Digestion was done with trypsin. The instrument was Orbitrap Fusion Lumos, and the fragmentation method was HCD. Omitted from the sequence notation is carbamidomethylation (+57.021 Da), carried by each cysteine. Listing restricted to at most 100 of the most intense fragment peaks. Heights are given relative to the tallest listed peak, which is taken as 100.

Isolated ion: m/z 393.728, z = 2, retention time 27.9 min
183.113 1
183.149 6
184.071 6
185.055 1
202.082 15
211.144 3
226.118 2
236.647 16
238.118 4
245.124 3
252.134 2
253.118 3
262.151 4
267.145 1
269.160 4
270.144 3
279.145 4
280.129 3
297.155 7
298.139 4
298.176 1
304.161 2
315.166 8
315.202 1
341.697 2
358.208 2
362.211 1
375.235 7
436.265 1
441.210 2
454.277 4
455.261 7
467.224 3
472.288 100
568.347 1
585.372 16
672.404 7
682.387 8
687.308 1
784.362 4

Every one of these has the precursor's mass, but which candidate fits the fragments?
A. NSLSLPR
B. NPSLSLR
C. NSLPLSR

Candidate C, NSLPLSR.

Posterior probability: 99%
Fragment matches: {"472.29": "y4", "236.65": "y4++", "585.37": "y5", "202.08": "b2", "315.17": "b3", "297.16": "b3-H2O", "455.26": "y4-NH3", "375.24": "y3", "672.40": "y6", "183.15": "internal-LP-CO", "184.07": "b2-H2O", "262.15": "y2", "454.28": "y4-H2O", "298.14": "b3-NH3", "245.12": "y2-NH3", "211.14": "internal-LP", "358.21": "y3-NH3", "298.18": "internal-SLP", "185.06": "b2-NH3", "568.35": "y5-NH3"}